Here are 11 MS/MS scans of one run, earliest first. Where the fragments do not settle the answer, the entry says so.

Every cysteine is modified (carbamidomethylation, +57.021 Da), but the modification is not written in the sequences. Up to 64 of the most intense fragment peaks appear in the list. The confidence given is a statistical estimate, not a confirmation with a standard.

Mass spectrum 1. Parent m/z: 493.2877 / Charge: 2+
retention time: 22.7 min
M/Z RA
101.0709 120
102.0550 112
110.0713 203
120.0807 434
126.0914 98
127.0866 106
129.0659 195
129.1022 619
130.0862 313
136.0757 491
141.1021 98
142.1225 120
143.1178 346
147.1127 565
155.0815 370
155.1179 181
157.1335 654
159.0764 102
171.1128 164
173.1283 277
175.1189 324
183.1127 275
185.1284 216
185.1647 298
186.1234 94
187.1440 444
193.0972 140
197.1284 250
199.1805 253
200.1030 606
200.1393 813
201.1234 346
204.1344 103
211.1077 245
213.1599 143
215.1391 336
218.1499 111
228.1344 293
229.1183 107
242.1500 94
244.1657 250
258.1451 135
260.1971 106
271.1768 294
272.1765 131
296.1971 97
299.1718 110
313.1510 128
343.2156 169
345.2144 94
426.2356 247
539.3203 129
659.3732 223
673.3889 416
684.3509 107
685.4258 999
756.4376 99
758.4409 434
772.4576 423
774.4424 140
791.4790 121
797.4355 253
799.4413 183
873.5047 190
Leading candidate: NIVAAGIAEK (prob. 60%); else NIVAAGLAEK (prob. 30%)
Observed mass: 984.561 Da
Fragment annotation for the leading candidate:
200.1393  a(2)
129.1022  y(1)-H2O
147.1127  y(1)
758.4409  y(8)
130.0862  y(1)-NH3
228.1344  b(2)
211.1077  b(2)-NH3
659.3732  y(7)
258.1451  y(2)-H2O
102.0550  E immonium

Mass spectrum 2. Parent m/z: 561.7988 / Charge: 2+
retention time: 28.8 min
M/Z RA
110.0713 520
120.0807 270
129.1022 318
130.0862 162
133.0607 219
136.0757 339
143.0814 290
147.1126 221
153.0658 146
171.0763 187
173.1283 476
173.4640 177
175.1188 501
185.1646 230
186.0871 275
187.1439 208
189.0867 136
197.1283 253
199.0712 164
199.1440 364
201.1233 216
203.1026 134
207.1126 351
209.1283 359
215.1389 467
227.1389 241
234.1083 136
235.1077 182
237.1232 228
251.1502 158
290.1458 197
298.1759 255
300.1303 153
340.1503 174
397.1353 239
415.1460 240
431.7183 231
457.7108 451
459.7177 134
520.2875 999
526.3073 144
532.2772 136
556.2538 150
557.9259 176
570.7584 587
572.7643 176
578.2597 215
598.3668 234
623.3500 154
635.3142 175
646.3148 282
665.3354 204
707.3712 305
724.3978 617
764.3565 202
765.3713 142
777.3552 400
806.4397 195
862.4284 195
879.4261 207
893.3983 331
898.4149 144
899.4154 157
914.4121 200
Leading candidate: ANNVTTISFR (prob. 90%)
Observed mass: 1121.583 Da | Order not shown by the fragments: A1-N2, T6-F9
Fragment annotation:
724.3978  y(6)
175.1188  y(1)
707.3712  y(6)-NH3
186.0871  b(2)
120.0807  F immonium
806.4397  y(7)-NH3
623.3500  y(5)
300.1303  b(3)

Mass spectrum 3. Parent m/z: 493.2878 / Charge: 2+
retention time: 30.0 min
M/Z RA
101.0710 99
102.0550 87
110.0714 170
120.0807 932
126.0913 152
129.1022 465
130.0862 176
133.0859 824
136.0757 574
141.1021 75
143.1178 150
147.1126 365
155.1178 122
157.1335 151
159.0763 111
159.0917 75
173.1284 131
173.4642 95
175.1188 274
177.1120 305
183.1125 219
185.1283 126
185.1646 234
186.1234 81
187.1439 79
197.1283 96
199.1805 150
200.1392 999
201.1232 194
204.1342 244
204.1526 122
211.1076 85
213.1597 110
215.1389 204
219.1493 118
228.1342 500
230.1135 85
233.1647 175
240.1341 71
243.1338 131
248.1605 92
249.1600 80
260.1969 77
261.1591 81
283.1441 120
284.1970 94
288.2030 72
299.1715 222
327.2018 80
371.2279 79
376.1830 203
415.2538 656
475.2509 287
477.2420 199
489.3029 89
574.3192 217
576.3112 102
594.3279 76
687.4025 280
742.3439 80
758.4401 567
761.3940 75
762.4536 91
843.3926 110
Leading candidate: NLALVVGDGK (prob. 99%)
Observed mass: 984.561 Da | Order not shown by the fragments: N1-L2, G7-D8
Fragment annotation:
200.1392  a(2)
758.4401  y(8)
228.1342  b(2)
129.1022  y(1)-H2O
147.1126  y(1)
475.2509  y(5)
687.4025  y(7)
204.1342  y(2)
299.1715  b(3)
574.3192  y(6)
376.1830  y(4)
130.0862  y(1)-NH3
284.1970  ALV internal
211.1076  b(2)-NH3
186.1234  y(2)-H2O

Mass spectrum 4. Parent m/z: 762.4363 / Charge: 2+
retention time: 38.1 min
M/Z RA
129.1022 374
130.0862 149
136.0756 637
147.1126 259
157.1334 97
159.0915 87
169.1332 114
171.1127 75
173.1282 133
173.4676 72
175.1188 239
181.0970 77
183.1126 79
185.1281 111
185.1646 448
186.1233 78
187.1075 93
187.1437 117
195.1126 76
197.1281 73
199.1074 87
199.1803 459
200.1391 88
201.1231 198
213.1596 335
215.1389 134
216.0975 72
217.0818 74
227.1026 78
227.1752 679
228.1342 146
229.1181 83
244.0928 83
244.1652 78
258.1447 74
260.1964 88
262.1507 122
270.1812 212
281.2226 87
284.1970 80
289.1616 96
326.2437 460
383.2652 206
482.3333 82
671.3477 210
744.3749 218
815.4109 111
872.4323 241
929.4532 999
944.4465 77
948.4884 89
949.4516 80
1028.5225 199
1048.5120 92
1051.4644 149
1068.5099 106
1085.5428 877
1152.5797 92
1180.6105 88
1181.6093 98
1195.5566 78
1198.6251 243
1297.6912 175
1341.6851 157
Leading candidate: IIVIGVGGAGNNAVNR (prob. 99%)
Observed mass: 1522.858 Da | Order not shown by the fragments: G10-V14
Fragment annotation:
929.4532  y(10)
1085.5428  y(12)
227.1752  b(2)
326.2437  b(3)
199.1803  a(2)
185.1646  IV-CO internal
213.1596  IV internal
1198.6251  y(13)
872.4323  y(9)
175.1188  y(1)
744.3749  y(7)
270.1812  VIG internal
383.2652  IVIG internal
1028.5225  y(11)
1297.6912  y(14)
815.4109  y(8)
1068.5099  y(12)-NH3
1181.6093  y(13)-NH3
289.1616  y(2)
171.1127  IG internal

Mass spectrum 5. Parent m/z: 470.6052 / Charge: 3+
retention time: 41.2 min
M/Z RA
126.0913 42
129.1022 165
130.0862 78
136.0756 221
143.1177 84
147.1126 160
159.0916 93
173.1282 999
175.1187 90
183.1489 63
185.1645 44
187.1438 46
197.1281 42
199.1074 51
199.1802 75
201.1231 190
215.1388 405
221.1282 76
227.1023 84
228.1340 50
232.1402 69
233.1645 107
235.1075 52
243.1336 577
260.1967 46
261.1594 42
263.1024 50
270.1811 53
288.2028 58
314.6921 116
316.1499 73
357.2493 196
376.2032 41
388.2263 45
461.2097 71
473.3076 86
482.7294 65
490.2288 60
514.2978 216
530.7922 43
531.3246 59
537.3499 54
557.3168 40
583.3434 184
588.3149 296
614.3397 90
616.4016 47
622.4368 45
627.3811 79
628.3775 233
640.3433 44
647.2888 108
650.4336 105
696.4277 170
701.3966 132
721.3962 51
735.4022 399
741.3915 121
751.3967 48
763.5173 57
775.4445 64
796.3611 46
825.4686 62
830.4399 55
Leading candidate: VIRPAILWNDGR (prob. 90%)
Observed mass: 1408.794 Da | Order not shown by the fragments: V1-A5, N9-D10
Fragment annotation:
647.2888  y(5)
650.4336  b(6)
159.0916  W immonium
175.1187  y(1)
461.2097  y(4)
232.1402  y(2)
763.5173  b(7)
537.3499  b(5)
622.4368  a(6)
185.1645  a(2)

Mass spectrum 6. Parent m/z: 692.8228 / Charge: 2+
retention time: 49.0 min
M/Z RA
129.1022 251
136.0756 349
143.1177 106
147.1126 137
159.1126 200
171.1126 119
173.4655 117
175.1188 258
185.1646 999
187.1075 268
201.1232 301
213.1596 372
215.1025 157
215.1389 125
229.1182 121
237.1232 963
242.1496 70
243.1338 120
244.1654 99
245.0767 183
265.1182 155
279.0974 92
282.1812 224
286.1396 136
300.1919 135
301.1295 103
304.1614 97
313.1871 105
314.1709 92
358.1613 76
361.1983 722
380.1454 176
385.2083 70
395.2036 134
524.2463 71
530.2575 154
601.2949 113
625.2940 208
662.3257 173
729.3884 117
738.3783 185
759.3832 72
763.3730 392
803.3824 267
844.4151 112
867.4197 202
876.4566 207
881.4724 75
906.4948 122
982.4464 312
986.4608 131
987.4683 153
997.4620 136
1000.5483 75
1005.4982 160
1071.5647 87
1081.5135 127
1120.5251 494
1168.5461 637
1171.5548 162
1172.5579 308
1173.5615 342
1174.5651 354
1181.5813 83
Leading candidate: TYDELTSVDWR (prob. 99%)
Observed mass: 1383.631 Da | Order not shown by the fragments: T1-Y2, S7-D9
Fragment annotation:
237.1232  a(2)
361.1983  y(2)
1120.5251  y(9)
763.3730  y(6)
136.0756  Y immonium
175.1188  y(1)
876.4566  y(7)
380.1454  b(3)
662.3257  y(5)
1005.4982  y(8)
265.1182  b(2)
358.1613  DEL internal

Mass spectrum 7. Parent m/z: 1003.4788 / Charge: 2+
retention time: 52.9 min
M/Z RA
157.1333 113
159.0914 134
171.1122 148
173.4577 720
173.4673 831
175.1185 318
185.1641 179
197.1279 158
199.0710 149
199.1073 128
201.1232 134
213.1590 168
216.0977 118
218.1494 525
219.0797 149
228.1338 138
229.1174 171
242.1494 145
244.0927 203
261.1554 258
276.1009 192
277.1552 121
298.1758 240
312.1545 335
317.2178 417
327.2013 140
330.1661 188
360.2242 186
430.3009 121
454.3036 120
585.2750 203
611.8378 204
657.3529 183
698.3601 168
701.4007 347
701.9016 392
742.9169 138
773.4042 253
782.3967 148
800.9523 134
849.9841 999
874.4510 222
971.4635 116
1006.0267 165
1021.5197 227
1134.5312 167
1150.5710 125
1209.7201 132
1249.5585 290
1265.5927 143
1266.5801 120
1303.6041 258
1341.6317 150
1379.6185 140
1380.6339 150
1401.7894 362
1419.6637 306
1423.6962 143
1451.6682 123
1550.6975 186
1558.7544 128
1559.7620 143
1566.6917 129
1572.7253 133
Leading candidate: VLNEMGIDYCIIGHSER (prob. 99%)
Observed mass: 2004.943 Da | Order not shown by the fragments: V1-L2, G6-I7, C10-I11, G13-E16
Fragment annotation:
175.1185  y(1)
1419.6637  y(12)
1249.5585  y(10)
585.2750  y(5)
1550.6975  y(13)
185.1641  a(2)
213.1590  b(2)
698.3601  y(6)
1134.5312  y(9)
327.2013  b(3)
971.4635  y(8)

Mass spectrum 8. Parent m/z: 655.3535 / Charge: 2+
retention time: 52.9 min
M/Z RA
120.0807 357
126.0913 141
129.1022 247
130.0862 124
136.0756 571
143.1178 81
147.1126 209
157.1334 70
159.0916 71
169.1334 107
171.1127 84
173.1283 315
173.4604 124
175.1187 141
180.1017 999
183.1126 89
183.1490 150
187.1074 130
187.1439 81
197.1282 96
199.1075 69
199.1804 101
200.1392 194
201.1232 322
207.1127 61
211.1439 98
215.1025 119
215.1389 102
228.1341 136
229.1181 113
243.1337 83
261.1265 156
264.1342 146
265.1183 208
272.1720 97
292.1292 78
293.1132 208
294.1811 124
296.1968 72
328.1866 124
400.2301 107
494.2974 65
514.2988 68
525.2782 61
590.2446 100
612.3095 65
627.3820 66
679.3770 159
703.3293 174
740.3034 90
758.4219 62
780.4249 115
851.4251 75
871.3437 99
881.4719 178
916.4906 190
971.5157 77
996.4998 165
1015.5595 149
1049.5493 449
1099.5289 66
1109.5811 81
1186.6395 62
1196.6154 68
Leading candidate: LSLDTTGQSLFK (prob. 99%)
Observed mass: 1308.692 Da | Order not shown by the fragments: G7-Q8, S9-L10
Fragment annotation:
120.0807  F immonium
201.1232  b(2)
173.1283  a(2)
129.1022  y(1)-H2O
147.1126  y(1)
881.4719  y(8)
996.4998  y(9)
679.3770  y(6)
130.0862  y(1)-NH3
294.1811  y(2)
780.4249  y(7)
183.1126  b(2)-H2O
1109.5811  y(10)
296.1968  b(3)-H2O
1196.6154  y(11)
494.2974  y(4)
Looks chimeric with: YEVGTMIEIPR, 2+, precursor 654.34. Ions: y(1) 175.1187, y(2) 272.1720, b(2) 293.1132, y(4) 514.2988, y(5) 627.3820, y(6) 758.4219, y(8) 916.4906, y(9) 1015.5595

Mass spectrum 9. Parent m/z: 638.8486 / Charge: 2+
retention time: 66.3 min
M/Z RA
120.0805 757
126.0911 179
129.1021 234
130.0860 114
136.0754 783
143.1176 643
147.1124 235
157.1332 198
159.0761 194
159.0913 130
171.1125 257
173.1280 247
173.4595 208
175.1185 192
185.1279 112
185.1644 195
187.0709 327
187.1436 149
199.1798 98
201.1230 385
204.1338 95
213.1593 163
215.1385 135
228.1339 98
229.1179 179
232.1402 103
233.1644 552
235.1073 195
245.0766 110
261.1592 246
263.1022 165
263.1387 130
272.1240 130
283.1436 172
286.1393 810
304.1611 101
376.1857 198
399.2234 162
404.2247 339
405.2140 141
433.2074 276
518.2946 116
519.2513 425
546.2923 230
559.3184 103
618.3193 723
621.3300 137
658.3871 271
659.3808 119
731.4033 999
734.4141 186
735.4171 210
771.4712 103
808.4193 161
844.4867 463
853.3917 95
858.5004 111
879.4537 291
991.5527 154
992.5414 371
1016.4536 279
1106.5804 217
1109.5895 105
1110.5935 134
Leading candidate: GIDFLLVDTAGR (prob. 99%)
Observed mass: 1275.683 Da | Order not shown by the fragments: G1-I2, T9-A10
Fragment annotation:
731.4033  y(7)
286.1393  b(3)
120.0805  F immonium
618.3193  y(6)
143.1176  a(2)
233.1644  FL-CO internal
844.4867  y(8)
519.2513  y(5)
201.1230  ID-CO internal
404.2247  y(4)
433.2074  b(4)
171.1125  b(2)
261.1592  FL internal
546.2923  b(5)
1106.5804  y(10)
376.1857  IDF internal
185.1644  LV-CO internal
235.1073  DF-CO internal
175.1185  y(1)
229.1179  ID internal
263.1022  DF internal
213.1593  LV internal
991.5527  y(9)
405.2140  a(4)
659.3808  b(6)
518.2946  a(5)
232.1402  y(2)

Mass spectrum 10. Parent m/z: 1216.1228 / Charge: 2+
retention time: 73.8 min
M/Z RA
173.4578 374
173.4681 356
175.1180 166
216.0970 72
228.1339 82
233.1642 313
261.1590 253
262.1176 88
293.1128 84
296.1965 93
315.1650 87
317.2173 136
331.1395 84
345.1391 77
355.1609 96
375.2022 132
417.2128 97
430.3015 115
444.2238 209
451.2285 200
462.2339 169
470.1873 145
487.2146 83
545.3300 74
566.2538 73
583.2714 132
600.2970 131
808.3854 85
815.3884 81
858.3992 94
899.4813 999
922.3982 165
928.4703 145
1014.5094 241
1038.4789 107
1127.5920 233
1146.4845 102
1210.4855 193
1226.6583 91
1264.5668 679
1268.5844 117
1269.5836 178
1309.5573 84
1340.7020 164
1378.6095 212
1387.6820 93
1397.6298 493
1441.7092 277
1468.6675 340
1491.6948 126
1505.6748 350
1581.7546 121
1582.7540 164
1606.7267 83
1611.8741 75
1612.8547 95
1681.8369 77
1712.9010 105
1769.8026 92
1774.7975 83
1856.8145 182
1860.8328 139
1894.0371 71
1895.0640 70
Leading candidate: FITDQNTGLTNVLDPQEDLGIK (prob. 99%)
Observed mass: 2430.231 Da | Order not shown by the fragments: F1-I2, T3-N6, T7-T10, P15-E17, G20-K22
Fragment annotation:
899.4813  y(8)
233.1642  a(2)
261.1590  b(2)
1014.5094  y(9)
1127.5920  y(10)
1340.7020  y(12)
470.1873  DPQE internal
317.2173  y(3)
583.2714  PQEDL internal
430.3015  y(4)
1712.9010  y(16)
355.1609  PQE internal
1226.6583  y(11)
315.1650  TNV internal
345.1391  TDQ internal
545.3300  y(5)
Looks chimeric with: DSGLNISQLPVVGCAPEWM[+15.9949]SEK, 2+, precursor 1217.07. Ions: b(5) 487.2146, b(6) 600.2970, b(8) 815.3884, y(7) 922.3982, b(9) 928.4703, y(10) 1210.4855, y(11) 1309.5573, y(13) 1505.6748

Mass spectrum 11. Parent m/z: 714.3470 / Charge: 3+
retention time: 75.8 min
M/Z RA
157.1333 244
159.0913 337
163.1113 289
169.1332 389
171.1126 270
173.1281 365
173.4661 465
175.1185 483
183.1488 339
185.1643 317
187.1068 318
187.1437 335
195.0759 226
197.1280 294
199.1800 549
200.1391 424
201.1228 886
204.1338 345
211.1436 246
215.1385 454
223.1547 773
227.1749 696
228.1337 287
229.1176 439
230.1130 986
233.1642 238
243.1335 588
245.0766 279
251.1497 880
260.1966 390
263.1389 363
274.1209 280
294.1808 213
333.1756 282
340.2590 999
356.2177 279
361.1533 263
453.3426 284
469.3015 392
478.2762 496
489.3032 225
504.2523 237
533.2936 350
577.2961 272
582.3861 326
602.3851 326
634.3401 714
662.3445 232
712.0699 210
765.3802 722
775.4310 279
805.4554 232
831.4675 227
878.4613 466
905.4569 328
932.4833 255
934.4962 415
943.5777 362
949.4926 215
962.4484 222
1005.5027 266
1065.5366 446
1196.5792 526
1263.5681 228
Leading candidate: LGAGAFVCGEETALMTSIEGK (prob. 90%)
Observed mass: 2140.019 Da | Order not shown by the fragments: L1-G2, A3-E10, E11-T12, S17-I18, G20-K21
Fragment annotation:
765.3802  y(7)
634.3401  y(6)
878.4613  y(8)
533.2936  y(5)
204.1338  y(2)
187.1068  y(2)-NH3
333.1756  y(3)
171.1126  b(2)
932.4833  y(9)-NH3
1263.5681  b(13)
962.4484  b(10)
949.4926  y(9)

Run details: Cleaved with trypsin. Data were collected with HCD fragmentation on Orbitrap Fusion.